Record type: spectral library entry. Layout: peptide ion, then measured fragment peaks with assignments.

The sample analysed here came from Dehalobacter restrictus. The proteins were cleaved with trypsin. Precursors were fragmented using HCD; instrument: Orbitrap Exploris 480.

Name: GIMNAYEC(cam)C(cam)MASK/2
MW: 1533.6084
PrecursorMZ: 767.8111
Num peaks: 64
110.071 5
120.081 6
129.102 15 y1-H2O
130.086 7 y1-NH3
133.043 5 imm C(cam)
136.076 20 imm Y
143.118 100 a2
147.113 15 y1
158.092 11 internal NA-CO
169.134 6
171.113 37 b2
175.119 5
186.087 14 internal NA
197.129 5
201.069 9
207.113 5
218.096 8 internal MN-CO
229.065 7
234.145 24 y2
240.134 6
243.109 11
246.091 46 internal MN
257.133 10
272.107 6
293.114 5 internal YE
302.153 8 b3
305.182 25 y3
317.128 28 internal MNA
321.068 9 internal C(cam)C(cam)
341.092 5
349.150 7 internal NAY
356.193 5
357.122 11
363.116 6 internal C(cam)MA
371.175 12
374.149 6
399.169 8 b4-NH3
432.101 9 internal EC(cam)C(cam)-H2O
435.170 16
436.223 22 y4
442.212 9
450.110 8 internal EC(cam)C(cam)
452.109 12 internal C(cam)C(cam)M
453.144 6 internal YEC(cam)
459.237 5 a5
470.206 12 b5-NH3
487.233 16 b5
523.143 8 internal C(cam)C(cam)MA
596.253 27 y5
605.275 6
652.188 6
756.283 65 y6
815.251 5
867.316 16 y7-H2O
876.450 6
885.326 75 y7
1023.515 5
1048.389 97 y8
1119.426 48 y9
1129.414 6
1216.446 11 y10-NH3
1233.469 48 y10
1347.487 6 y11-NH3
1364.507 14 y11
ID confidence: 99%

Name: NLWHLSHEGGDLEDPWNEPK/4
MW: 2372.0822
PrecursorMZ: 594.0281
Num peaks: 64
110.071 21 imm H
120.081 17
129.102 21 y1-H2O
130.086 10 y1-NH3
131.081 63
136.076 20
147.113 22 y1
159.076 36
159.092 42 imm W
172.115 10
173.128 20 internal LS-CO
185.092 9
199.072 7
200.139 33 a2
201.124 14 internal LS
217.137 40
228.134 15 b2
235.120 14
244.166 49 y2
245.132 14
256.145 9 internal PW-CO
284.141 9 internal PW
348.148 7
355.197 11 y3-H2O
385.695 58 y6++
387.151 13
398.182 9 internal PWN
414.214 8 b3
430.231 10
487.251 23 y4
495.202 9
510.221 11
527.224 18 internal PWNE
548.264 11
559.272 11
566.274 15 b10++
566.764 8
568.825 20
576.258 13
615.271 9 b11-NH3++
617.376 8
623.783 100 b11++
630.309 41
664.357 8 b5
666.327 12
673.330 34 y5
680.329 13 b12++
696.293 9
733.372 8 b6-H2O
743.394 25
760.381 14
768.943 10
770.383 53 y6
802.358 18 b14++
833.352 13
856.476 8
859.450 9
943.511 10
986.319 8
1000.532 46
1019.429 11
1113.615 9
1136.643 10
1246.565 8 b11
ID confidence: 99%